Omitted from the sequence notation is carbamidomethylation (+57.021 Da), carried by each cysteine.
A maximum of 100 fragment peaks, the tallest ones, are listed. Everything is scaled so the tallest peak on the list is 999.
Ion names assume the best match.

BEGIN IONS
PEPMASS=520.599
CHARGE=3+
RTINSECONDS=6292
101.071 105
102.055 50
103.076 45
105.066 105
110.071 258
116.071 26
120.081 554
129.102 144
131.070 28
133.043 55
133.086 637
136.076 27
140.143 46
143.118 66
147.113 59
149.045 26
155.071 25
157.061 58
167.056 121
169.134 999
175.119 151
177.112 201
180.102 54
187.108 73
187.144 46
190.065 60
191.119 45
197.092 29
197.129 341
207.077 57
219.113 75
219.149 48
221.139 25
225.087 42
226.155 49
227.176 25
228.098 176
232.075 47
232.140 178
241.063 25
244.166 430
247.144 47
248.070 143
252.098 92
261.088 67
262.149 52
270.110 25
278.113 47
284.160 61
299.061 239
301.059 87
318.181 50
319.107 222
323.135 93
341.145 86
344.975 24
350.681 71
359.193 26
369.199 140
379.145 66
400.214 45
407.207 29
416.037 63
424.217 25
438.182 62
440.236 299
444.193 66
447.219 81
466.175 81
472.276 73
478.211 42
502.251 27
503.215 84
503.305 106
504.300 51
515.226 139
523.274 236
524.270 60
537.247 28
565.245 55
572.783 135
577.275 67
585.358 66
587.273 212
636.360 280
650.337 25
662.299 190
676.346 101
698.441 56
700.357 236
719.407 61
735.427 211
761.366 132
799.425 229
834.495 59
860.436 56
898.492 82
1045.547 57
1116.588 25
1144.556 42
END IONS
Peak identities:
| m/z | ion |
|---|---|
| 175.119 | y(1) |
| 232.140 | y(2) |
| 369.199 | y(3) |
| 440.236 | y(4) |
| 587.273 | y(5) |
| 700.357 | y(6) |
| 350.681 | y(6)²⁺ |
| 799.425 | y(7) |
| 400.214 | y(7)²⁺ |
| 898.492 | y(8) |
| 1116.588 | y(10) |
| 197.129 | b(2) |
| 284.160 | b(3) |
| 444.193 | b(4) |
| 515.226 | b(5) |
| 662.299 | b(6) |
| 761.366 | b(7) |
| 860.436 | b(8) |
| 523.274 | y(5)-CH4SO |
| 636.360 | y(6)-CH4SO |
| 735.427 | y(7)-CH4SO |
| 834.495 | y(8)-CH4SO |
| 169.134 | a(2) |
| 187.108 | VS internal |
| 191.119 | AF-CO internal |
| 219.113 | AF internal |
| 219.149 | FV-CO internal |
| 232.075 | CA internal |
| 247.144 | FV internal |
| 248.070 | SC internal |
| 318.181 | AFV internal |
| 319.107 | SCA internal |
| 379.145 | CAF internal |
| 466.175 | SCAF internal |
| 478.211 | CAFV internal |
| 110.071 | immonium H |
| 120.081 | immonium F |
| 133.043 | immonium C(cam) |
Top hit: PVSCAFVVLM[+15.9949]AHGR
Match probability: 99%
Runners-up: none
Calculated mass: 1558.7748 Da
Share of listed intensity explained: 56%
Source protein: Caspase-14 (CASP14, P31944)
Residues: 78-91
Protein's organism: Homo sapiens
Measured neutral mass: 1558.775 Da
Stretches of unproven order: P1-V2

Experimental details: The sample analysed here came from Homo sapiens. Sample conditions: material: skin stratum corneum (tape strip); clinical group: actinic keratosis lesion. Proteolysis: trypsin. Fragmentation by HCD; spectra measured on Q Exactive.